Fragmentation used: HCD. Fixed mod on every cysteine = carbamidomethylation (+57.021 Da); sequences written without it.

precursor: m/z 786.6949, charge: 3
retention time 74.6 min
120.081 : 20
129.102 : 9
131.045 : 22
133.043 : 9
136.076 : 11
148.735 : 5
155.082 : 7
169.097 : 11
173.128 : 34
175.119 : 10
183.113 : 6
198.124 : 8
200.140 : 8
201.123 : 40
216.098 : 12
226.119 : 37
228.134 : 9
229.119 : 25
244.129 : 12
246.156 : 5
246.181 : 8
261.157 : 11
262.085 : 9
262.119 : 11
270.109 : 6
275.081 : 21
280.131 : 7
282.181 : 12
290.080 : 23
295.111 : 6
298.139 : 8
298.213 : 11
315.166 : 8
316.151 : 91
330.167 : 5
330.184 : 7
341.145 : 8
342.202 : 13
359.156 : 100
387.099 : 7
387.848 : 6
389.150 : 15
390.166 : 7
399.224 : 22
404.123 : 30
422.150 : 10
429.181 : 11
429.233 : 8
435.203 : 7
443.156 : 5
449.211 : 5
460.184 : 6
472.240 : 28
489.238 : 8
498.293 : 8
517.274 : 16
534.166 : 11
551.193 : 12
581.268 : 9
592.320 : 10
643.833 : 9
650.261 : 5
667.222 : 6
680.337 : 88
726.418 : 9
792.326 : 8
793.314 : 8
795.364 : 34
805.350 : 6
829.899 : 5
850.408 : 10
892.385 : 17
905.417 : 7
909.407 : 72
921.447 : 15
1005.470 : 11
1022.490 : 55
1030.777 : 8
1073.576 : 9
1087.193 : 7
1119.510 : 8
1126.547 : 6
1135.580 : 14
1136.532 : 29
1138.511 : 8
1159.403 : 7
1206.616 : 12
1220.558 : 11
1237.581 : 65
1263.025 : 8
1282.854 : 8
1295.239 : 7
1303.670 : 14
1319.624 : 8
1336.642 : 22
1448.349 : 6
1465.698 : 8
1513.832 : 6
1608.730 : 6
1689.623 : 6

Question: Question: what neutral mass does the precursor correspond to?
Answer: 2357.063 Da, which is the difference m/z − 1.00728 multiplied by 3.

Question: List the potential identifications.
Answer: [Carbamyl]-SLDLFNCEVTNLNDYRENV, 99%

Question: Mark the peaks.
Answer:
  517.274 y4
  680.337 y5
  795.364 y6
  909.407 y7
  1022.490 y8
  1136.532 y9
  1237.581 y10
  1336.642 y11
  1465.698 y12
  131.045 b1
  244.129 b2
  359.156 b3
  472.240 b4
  892.385 y7-17
  1005.470 y8-17
  1119.510 y9-17
  1220.558 y10-17
  1319.624 y11-17
  226.119 b2-18
  341.145 b3-18
  173.128 int(VT-28)
  183.113 int(VT-18)
  200.140 int(NL-28)
  201.123 int(VT)
  216.098 int(TN)
  228.134 int(NL)
  229.119 int(LD)
  261.157 int(LF)
  262.085 int(CE-28)
  262.119 int(FN)
  275.081 int(NC)
  290.080 int(CE)
  315.166 int(VTN)
  330.167 int(EVT)
  342.202 int(LDL)
  389.150 int(CEV)
  404.123 int(NCE)
  422.150 int(FNC)
  449.211 int(YRE)
  551.193 int(FNCE)
  120.081 F immonium
  133.043 C(cam) immonium
  136.076 Y immonium

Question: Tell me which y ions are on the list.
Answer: y4, y5, y6, y7, y8, y9, y10, y11 and y12.

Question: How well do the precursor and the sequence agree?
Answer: The mass error is +1.5 ppm, as the calculated m/z is 786.6937.

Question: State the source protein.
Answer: Acidic leucine-rich nuclear phosphoprotein 32 family member A (ANP32A, P39687), residues 117 to 135.

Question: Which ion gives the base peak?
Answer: The peak at m/z 359.156 comes from b3, that is, the first 3 residues (SLD), charge 1+.